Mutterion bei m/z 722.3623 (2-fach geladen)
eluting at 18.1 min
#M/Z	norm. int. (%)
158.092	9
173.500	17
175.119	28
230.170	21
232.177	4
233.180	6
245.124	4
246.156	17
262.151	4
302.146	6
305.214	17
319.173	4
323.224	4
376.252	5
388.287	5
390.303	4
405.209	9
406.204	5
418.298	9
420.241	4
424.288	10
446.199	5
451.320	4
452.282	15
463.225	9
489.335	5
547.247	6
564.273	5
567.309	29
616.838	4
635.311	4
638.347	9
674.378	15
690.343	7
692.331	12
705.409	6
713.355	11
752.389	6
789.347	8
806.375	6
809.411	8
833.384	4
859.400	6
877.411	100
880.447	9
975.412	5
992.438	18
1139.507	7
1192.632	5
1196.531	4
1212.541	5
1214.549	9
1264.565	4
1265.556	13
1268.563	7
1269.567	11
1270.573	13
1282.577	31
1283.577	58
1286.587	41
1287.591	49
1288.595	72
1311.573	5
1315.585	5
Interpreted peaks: 877.411 [y10] | 567.309 [b2] | 175.119 [y1] | 992.438 [y11] | 305.214 [intact tag] | 452.282 [b1] | 692.331 [y8] | 713.355 [precursor-H2O++] | 424.288 [a1] | 158.092 [y1-NH3] | 880.447 [b6] | 463.225 [y5] | 638.347 [b3] | 789.347 [y9-NH3] | 809.411 [b5] | 547.247 [y6-NH3] | 302.146 [y3-NH3] | 752.389 [b4] | 859.400 [y10-H2O] | 806.375 [y9] | 564.273 [y6] | 975.412 [y11-NH3] | 406.204 [y4] | 446.199 [y5-NH3] | 319.173 [y3] | 635.311 [y7] | 262.151 [y2] | 245.124 [y2-NH3]
Peptide: [+304.2071]-FDANGATGSGSR
Conf.: confident, 99%
Also possible: n/a
Chemical formula: C53[13C]7H95N17[15N]2O22; Calculated monoisotopic mass: 1442.7075 Da; Precursor mass error: +1.8 ppm; Share of listed intensity explained: 42%; Bond coverage: 11 of 11; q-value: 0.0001; Protein match: G protein-coupled receptor 162 (Gpr162, D4AAS1); Measured neutral mass: 1442.710 Da; Stretches of unproven order: none

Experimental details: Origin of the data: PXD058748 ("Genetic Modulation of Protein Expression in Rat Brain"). This sample is of Rattus norvegicus origin. Sample details: material: whole brain. Digestion protease: trypsin. MS/MS on Orbitrap Fusion, fragmentation by HCD.